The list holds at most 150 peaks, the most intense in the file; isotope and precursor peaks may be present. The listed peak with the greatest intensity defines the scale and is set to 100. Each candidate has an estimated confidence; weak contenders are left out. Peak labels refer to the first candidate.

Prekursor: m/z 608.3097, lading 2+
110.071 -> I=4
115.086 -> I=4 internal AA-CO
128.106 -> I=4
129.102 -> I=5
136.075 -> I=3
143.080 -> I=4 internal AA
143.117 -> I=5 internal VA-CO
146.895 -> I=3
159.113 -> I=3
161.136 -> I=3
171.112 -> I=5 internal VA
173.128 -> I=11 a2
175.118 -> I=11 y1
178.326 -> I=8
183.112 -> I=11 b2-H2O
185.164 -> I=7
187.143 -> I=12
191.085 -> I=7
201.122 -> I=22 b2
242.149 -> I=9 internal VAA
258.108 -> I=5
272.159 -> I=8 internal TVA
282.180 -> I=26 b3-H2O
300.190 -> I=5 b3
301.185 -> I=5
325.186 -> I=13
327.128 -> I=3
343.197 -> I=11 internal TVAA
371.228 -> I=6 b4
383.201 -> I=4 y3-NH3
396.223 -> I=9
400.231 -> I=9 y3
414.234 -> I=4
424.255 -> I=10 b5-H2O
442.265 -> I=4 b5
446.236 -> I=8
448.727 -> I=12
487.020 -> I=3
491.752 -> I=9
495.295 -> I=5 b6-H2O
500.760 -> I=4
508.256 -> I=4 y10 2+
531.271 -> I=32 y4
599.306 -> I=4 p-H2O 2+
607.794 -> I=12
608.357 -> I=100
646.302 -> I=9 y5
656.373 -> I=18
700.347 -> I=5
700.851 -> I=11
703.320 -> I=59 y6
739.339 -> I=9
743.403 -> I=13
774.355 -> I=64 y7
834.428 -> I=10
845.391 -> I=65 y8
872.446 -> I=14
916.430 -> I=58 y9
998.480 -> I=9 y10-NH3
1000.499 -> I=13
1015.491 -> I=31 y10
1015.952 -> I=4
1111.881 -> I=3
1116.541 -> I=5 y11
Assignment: VTVAAAGDMPQR
Probability: 99%
Lower-ranked matches: none close
Calculated mass: 1214.6078 Da
Error: -2.4 ppm
Bond coverage: 10 of 11
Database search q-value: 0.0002
Source protein: Anticodon-binding domain-domain containing protein (FGENESH: predicted gene_9.423, A0A0K3CPV4)
Species: Rhodotorula toruloides

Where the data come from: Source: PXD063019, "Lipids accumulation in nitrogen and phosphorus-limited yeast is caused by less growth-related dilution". Organisms in this study: Yarrowia lipolytica and Rhodotorula toruloides. Conditions of this sample: strain: IFO0880; material: cells; method: label-free data-dependent acquisition, Orbitrap Fusion Lumos. The peptides come from proteins digested with trypsin. Note that fragmentation was by HCD.